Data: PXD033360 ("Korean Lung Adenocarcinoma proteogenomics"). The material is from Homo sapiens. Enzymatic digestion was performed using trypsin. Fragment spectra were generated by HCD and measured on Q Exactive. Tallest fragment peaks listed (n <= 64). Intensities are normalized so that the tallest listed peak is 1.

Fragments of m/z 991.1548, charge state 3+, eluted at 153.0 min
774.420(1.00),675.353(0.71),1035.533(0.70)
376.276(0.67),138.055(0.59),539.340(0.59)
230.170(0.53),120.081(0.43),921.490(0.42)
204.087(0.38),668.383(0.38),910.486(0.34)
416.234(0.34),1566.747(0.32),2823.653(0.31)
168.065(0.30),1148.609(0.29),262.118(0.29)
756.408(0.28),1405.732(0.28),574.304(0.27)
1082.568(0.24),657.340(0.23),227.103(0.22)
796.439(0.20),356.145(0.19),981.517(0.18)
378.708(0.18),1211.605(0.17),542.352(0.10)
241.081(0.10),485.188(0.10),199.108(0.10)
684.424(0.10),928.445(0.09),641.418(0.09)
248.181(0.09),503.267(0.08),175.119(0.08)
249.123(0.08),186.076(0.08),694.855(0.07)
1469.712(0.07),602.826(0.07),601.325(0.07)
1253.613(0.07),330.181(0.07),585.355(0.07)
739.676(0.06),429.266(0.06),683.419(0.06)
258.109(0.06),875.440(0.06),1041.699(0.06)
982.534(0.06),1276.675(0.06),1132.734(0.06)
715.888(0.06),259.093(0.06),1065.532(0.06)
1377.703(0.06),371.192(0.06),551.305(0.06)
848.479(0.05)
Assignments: 376.276 [y1], 539.340 [y2], 668.383 [y3], 796.439 [y4], 910.486 [y5], 981.517 [y6], 1082.568 [y7], 1211.605 [y8], 1566.747 [y11], 416.234 [b2], 503.267 [b3], 574.304 [b4], 675.353 [b5], 774.420 [b6], 921.490 [b7], 1035.533 [b8], 1148.609 [b9], 1276.675 [b10], 657.340 [b5-18], 756.408 [b6-18], 199.108 [internal EP-28], 227.103 [internal EP], 241.081 [internal EE-18], 258.109 [internal QE], 259.093 [internal EE], 262.118 [internal FN], 356.145 [internal EPE], 371.192 [internal IQE], 485.188 [internal EPEE], 120.081 [immonium F], 230.170 [tag ion]
Putative peptide: (tmt)-ADSATVFNIQEPEEETANQEYK(tmt) [99%]
Modifications: a TMT 6/10/11-plex tag on the N-terminus and a TMT 6/10/11-plex tag on K22
Formula: C123[13C]8H201N29[15N]2O47
Error: -2.5 ppm
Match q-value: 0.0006
Organism: Homo sapiens
Order taken from the database: A1-D2, P12-E14